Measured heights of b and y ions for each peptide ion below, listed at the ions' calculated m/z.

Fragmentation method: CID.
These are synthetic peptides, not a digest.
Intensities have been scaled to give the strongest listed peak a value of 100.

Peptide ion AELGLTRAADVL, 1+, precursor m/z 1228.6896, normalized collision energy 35
998.527 = 100 <b10>
1028.610 = 24 <y10>
1097.595 = 7 <b11>
741.425 = 4 <b7>
883.500 = 2 <b9>
915.526 = 2 <y9>

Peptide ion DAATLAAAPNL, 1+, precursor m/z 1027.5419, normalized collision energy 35
685.352 = 100 <b8>
614.314 = 16 <b7>
896.447 = 8 <b10>
414.235 = 5 <y4>
543.277 = 4 <b6>
343.198 = 3 <y3>
556.309 = 3 <y6>
669.393 = 3 <y7>
485.272 = 2 <y5>
770.441 = 2 <y8>
782.404 = 2 <b9>

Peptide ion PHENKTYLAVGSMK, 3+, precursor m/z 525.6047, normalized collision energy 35
592.312 = 100 <y6>
670.848 = 72 <y12²⁺>
705.396 = 72 <y7>
606.299 = 68 <b5>
492.251 = 58 <b8²⁺>
422.207 = 55 <y4>
739.377 = 48 <y13²⁺>
235.119 = 43 <b2>
435.709 = 38 <b7²⁺>
478.204 = 32 <b4>
868.460 = 32 <y8>
577.304 = 26 <b10²⁺>
354.177 = 23 <b6²⁺>
434.733 = 23 <y8²⁺>
521.275 = 14 <y5>
485.257 = 11 <y9²⁺>
649.330 = 11 <b12²⁺>
353.202 = 9 <y7²⁺>
364.162 = 9 <b3>
707.347 = 9 <b6>
969.507 = 9 <y9>
365.185 = 8 <y3>
714.851 = 8 <b13²⁺>
870.410 = 8 <b7>
549.305 = 6 <y10²⁺>
278.153 = 5 <y2>
303.653 = 5 <b5²⁺>
183.096 = 3 <y3²⁺>
261.141 = 3 <y5²⁺>
605.814 = 3 <b11²⁺>
983.495 = 3 <b8>
239.606 = 2 <b4²⁺>
296.660 = 2 <y6²⁺>

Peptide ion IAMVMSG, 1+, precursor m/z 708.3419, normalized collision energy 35
546.278 = 100 <b5>
633.310 = 54 <b6>
415.237 = 53 <b4>
316.169 = 22 <b3>
524.221 = 17 <y5>
393.180 = 9 <y4>
595.258 = 7 <y6>
294.112 = 4 <y3>

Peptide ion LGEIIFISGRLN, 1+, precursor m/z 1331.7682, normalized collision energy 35
1086.631 = 100 <b10>
1199.715 = 80 <b11>
1032.620 = 46 <y9>
673.392 = 13 <b6>
786.476 = 11 <b7>
806.452 = 4 <y7>
1218.684 = 4 <y11>
413.239 = 3 <b4>
873.508 = 3 <b8>
919.536 = 3 <y8>
1161.663 = 3 <y10>
526.324 = 2 <b5>
546.299 = 2 <y5>
659.383 = 2 <y6>
930.529 = 2 <b9>

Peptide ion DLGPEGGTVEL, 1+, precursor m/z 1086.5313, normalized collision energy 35
826.394 = 100 <b9>
955.437 = 93 <b10>
858.420 = 80 <y9>
801.399 = 37 <y8>
727.326 = 32 <b8>
626.278 = 7 <b7>
575.304 = 5 <y6>
512.235 = 4 <b5>
569.257 = 4 <b6>
971.504 = 4 <y10>
704.346 = 1 <y7>

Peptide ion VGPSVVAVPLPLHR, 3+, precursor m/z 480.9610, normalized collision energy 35
366.729 = 100 <y6²⁺>
522.315 = 100 <y4>
642.893 = 90 <y12²⁺>
671.404 = 90 <y13²⁺>
732.452 = 90 <y6>
501.316 = 80 <y9²⁺>
261.661 = 50 <y4²⁺>
550.851 = 40 <y10²⁺>
610.356 = 40 <b7>
709.424 = 40 <b8>
440.250 = 30 <b5>
416.264 = 20 <y7²⁺>
451.782 = 20 <y8²⁺>
594.367 = 20 <y11²⁺>
633.882 = 10 <b13²⁺>

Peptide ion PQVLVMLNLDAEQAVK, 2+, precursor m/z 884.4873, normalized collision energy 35
1231.635 = 100 <y11>
987.511 = 84 <y9>
1100.595 = 56 <y10>
1330.703 = 49 <y12>
781.464 = 43 <b7>
760.384 = 40 <y7>
537.340 = 32 <b5>
668.380 = 32 <b6>
873.468 = 30 <y8>
1443.788 = 27 <y13>
438.271 = 26 <b4>
325.187 = 24 <b3>
1008.591 = 24 <b9>
645.357 = 23 <y6>
1542.856 = 22 <y14>
771.932 = 21 <y14²⁺>
1123.618 = 17 <b10>
1621.862 = 17 <b15>
445.277 = 13 <y4>
574.320 = 12 <y5>
1323.698 = 11 <b12>
722.397 = 9 <y13²⁺>
895.507 = 9 <b8>
835.961 = 7 <y15²⁺>
1194.655 = 7 <b11>
1451.756 = 7 <b13>
665.855 = 5 <y12²⁺>
317.218 = 4 <y3>
1522.793 = 4 <b14>
616.321 = 1 <y11²⁺>

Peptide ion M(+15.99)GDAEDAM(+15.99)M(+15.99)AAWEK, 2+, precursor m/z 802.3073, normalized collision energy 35
1084.444 = 100 <y9>
462.235 = 85 <y3>
1142.380 = 54 <b11>
969.417 = 49 <y8>
533.272 = 46 <y4>
1213.486 = 44 <y10>
898.380 = 37 <y7>
1328.459 = 37 <b12>
520.171 = 32 <b5>
604.309 = 32 <y5>
1284.524 = 29 <y11>
751.344 = 27 <y6>
635.198 = 24 <b6>
706.235 = 24 <b7>
276.155 = 22 <y2>
642.765 = 22 <y11²⁺>
1071.343 = 22 <b10>
1457.502 = 22 <b13>
320.091 = 20 <b3>
391.128 = 17 <b4>
1000.306 = 10 <b9>
700.279 = 7 <y12²⁺>
853.270 = 7 <b8>
1399.550 = 7 <y12>
542.726 = 2 <y9²⁺>
607.247 = 2 <y10²⁺>
1456.572 = 2 <y13>

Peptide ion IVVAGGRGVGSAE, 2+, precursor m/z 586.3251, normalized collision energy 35
480.249 = 100 <y11²⁺>
789.385 = 92 <y9>
959.490 = 87 <y11>
809.499 = 84 <b9>
860.422 = 76 <y10>
512.799 = 42 <b12²⁺>
213.160 = 30 <b2>
363.151 = 30 <y4>
732.363 = 30 <y8>
383.265 = 23 <b4>
953.553 = 23 <b11>
312.228 = 22 <b3>
653.409 = 18 <b7>
866.521 = 17 <b10>
1024.590 = 14 <b12>
519.241 = 13 <y6>
219.098 = 12 <y2>
355.719 = 11 <b8²⁺>
440.287 = 11 <b5>
497.308 = 7 <b6>
477.280 = 6 <b11²⁺>
529.783 = 6 <y12²⁺>
395.196 = 5 <y9²⁺>
462.219 = 5 <y5>
675.342 = 5 <y7>
710.431 = 5 <b8>
306.130 = 4 <y3>
430.715 = 4 <y10²⁺>
327.208 = 3 <b7²⁺>
433.764 = 2 <b10²⁺>
1058.559 = 2 <y12>
338.175 = 1 <y7²⁺>
405.253 = 1 <b9²⁺>

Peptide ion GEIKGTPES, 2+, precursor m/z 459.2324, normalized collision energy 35
406.711 = 100 <b8²⁺>
586.320 = 96 <b6>
812.415 = 94 <b8>
332.145 = 86 <y3>
731.393 = 38 <y7>
187.071 = 17 <b2>
428.250 = 17 <b4>
490.214 = 14 <y5>
618.309 = 14 <y6>
300.155 = 8 <b3>
342.190 = 5 <b7²⁺>
433.193 = 4 <y4>
485.272 = 3 <b5>
683.372 = 3 <b7>
235.092 = 2 <y2>
366.200 = 1 <y7²⁺>

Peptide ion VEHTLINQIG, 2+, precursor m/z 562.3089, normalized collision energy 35
524.793 = 100 <b9²⁺>
468.251 = 44 <b8²⁺>
935.495 = 38 <b8>
693.393 = 23 <b6>
431.225 = 12 <y4>
544.309 = 12 <y5>
807.436 = 5 <b7>
189.123 = 3 <y2>
580.309 = 3 <b5>
317.182 = 2 <y3>
448.253 = 2 <y8²⁺>
467.225 = 2 <b4>
512.775 = 2 <y9²⁺>
895.500 = 2 <y8>
229.118 = 1 <b2>
657.393 = 1 <y6>
758.441 = 1 <y7>

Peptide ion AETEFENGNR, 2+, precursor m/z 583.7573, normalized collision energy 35
483.717 = 100 <y8²⁺>
736.337 = 81 <y6>
966.428 = 55 <y8>
460.226 = 43 <y4>
431.177 = 28 <b4>
865.380 = 24 <y7>
346.183 = 21 <y3>
201.087 = 19 <b2>
302.135 = 15 <b3>
707.288 = 14 <b6>
548.239 = 10 <y9²⁺>
589.269 = 10 <y5>
821.331 = 4 <b7>
992.396 = 4 <b9>
289.162 = 3 <y2>
175.119 = 2 <y1>
433.194 = 1 <y7²⁺>
578.246 = 1 <b5>

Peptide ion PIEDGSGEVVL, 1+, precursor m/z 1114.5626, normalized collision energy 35
983.468 = 100 <b10>
884.400 = 85 <b9>
785.331 = 40 <b8>
455.214 = 27 <b4>
656.289 = 7 <b7>
904.426 = 7 <y9>
599.267 = 6 <b6>
340.187 = 5 <b3>
660.356 = 3 <y7>
512.235 = 2 <b5>
775.383 = 2 <y8>
516.303 = 1 <y5>